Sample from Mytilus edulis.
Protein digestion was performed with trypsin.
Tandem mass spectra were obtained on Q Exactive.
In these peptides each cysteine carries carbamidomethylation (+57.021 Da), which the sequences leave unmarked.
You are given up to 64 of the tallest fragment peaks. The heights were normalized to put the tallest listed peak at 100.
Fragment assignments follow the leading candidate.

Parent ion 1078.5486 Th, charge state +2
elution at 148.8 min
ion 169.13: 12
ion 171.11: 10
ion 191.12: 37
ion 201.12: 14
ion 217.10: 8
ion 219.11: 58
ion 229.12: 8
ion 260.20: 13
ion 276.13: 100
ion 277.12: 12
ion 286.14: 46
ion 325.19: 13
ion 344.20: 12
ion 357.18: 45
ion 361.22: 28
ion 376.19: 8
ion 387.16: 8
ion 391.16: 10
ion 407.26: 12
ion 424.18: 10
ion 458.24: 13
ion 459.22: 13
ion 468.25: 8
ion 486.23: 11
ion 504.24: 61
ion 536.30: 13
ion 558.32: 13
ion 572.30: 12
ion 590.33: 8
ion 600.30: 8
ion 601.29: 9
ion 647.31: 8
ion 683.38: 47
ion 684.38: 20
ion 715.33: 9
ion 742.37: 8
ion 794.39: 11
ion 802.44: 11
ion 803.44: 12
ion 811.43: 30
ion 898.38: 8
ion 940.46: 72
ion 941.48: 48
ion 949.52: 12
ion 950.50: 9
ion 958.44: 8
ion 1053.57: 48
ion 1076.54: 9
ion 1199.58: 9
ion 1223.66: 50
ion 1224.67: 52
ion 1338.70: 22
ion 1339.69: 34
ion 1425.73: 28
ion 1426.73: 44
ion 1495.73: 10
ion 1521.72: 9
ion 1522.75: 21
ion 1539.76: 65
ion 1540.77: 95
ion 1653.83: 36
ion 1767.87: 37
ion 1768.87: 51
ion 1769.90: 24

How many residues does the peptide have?
It contains 19 residues.

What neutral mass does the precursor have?
A neutral mass of 2155.083 Da follows from (m/z − 1.00728) × 2.

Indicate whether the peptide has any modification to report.
Negative.

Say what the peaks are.
260.20 y2 +IK, 407.26 y3 +F, 536.30 y4 +E, 683.38 y5 +F, 811.43 y6 +Q, 940.46 y7 +E, 1053.57 y8 +I, 1223.66 y10 +GL, 1338.70 y11 +D, 1425.73 y12 +S, 1539.76 y13 +N, 1767.87 y15 +DI, 219.11 b2 +FA, 276.13 b3 +G, 504.24 b5 +LD, 1522.75 y13-17, 486.23 b5-18, 1199.58 b12-17, 191.12 a2, 171.11 internal GL, 201.12 internal LD-28, 229.12 internal LD, 277.12 internal FE, 286.14 internal GLD, 357.18 internal AGLD, 424.18 internal FEF, 1224.67 y10 isotope, 1426.73 y12 isotope, 1540.77 y13 isotope, 1768.87 y15 isotope

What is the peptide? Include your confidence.
FAGLDINSDGLIEQFEFIK [high]

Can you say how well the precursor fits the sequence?
m/z calculated: 1078.5491. Resulting error: -0.5 ppm.